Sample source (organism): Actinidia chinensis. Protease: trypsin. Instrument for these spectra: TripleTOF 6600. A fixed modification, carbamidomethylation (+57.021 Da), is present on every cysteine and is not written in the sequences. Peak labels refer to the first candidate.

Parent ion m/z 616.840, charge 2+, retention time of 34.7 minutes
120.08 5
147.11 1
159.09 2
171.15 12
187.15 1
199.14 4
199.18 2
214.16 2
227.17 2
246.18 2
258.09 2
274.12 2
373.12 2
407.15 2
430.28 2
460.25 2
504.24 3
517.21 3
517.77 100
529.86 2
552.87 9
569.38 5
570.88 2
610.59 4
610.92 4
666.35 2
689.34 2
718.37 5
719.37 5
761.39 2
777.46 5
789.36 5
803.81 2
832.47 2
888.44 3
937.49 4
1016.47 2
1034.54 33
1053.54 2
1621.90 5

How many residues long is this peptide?
11 residues in total.

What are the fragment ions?
120.08,immonium F
147.11,y1
171.15,a2
199.14,b2
246.18,y2
258.09,int(PC)
373.12,int(PCD)
460.25,y8-18^2
517.77,y9^2
777.46,y7
888.44,b8
937.49,y8
1034.54,y9

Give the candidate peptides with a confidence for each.
#1 VVPCDFIGVVK [99%]

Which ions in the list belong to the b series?
b2 and b8.

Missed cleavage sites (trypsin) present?
None.